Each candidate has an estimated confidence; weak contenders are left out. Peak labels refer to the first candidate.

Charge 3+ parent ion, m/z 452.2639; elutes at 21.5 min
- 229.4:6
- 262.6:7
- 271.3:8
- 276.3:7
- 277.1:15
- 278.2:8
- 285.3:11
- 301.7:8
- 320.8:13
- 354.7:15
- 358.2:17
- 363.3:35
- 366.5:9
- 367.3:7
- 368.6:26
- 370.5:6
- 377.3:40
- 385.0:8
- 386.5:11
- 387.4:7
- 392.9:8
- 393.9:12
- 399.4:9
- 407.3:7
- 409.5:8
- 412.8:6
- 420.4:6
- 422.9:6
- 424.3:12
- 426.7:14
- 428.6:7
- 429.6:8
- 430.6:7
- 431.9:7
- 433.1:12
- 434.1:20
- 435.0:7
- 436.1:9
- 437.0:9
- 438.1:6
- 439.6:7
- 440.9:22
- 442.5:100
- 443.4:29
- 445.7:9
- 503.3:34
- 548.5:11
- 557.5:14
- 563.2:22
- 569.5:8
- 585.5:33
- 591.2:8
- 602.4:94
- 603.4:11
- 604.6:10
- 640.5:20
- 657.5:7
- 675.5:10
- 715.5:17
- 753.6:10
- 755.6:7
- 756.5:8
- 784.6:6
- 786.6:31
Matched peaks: 503.3 = y4 | 602.4 = y5 | 715.5 = y6 | 358.2 = y6^2 | 786.6 = y7 | 393.9 = y7^2 | 585.5 = y10^2 | 569.5 = b5 | 285.3 = b5^2 | 640.5 = b6 | 320.8 = b6^2 | 753.6 = b7 | 377.3 = b7^2 | 426.7 = b8^2 | 548.5 = b10^2 | 424.3 = b4-NH3 | 603.4 = y5 isotope
Peptide: GQRVQAIVNELK
Confidence in the match: very high
Next best: none in contention
Calculated monoisotopic mass: 1353.7728 Da | Explained intensity: 40% | Bond coverage: 6 of 11 | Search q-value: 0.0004 | Protein match: Transcription termination/antitermination protein NusA (nusA, P32727) | Protein positions: 255-266 | Protein's organism: Bacillus subtilis

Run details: The sample was prepared from Bacillus subtilis subsp. subtilis str. 168. Proteins were digested with trypsin. Frag. method: CID. The fragment scans are low resolution (about ±0.5 m/z).